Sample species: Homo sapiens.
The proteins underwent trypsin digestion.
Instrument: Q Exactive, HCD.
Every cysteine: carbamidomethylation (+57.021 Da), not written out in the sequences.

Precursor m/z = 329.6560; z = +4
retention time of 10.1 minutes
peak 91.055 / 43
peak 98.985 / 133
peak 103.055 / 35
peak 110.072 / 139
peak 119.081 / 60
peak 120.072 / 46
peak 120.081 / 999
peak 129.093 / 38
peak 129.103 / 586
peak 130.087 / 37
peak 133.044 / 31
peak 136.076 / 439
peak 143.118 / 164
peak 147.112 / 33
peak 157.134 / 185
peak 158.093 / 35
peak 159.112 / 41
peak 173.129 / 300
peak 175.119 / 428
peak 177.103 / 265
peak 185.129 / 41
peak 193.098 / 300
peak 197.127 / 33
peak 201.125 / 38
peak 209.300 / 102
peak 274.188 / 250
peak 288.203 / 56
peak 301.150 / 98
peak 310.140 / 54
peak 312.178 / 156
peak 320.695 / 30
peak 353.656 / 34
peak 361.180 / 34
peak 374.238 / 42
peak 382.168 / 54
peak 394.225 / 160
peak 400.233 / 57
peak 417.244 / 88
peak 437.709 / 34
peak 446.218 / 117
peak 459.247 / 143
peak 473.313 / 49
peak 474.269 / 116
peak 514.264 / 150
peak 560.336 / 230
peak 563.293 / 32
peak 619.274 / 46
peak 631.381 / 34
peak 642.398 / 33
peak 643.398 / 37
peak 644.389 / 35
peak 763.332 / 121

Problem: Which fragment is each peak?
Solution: 175.12 y1; 312.18 y2; 459.25 y3; 619.27 y4; 310.14 y4++; 353.66 y5++; 763.33 y6; 382.17 y6++; 446.22 y7++; 158.09 y1-NH3; 437.71 y7-NH3++; 177.10 a2; 110.07 imm(H); 120.08 imm(F); 133.04 imm(C(cam)); 136.08 imm(Y)

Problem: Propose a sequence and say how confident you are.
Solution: GFGYKGSCFHR [firm, 99%]

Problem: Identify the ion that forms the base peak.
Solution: Ion imm(F) is the peak at m/z 120.081: the immonium ion of phenylalanine.

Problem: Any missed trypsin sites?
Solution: After K5; 1 in total.

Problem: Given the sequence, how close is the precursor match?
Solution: From the calculated m/z, 329.6555, an error of +1.6 ppm follows.

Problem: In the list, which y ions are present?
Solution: y1, y2, y3, y4, y5, y6 and y7.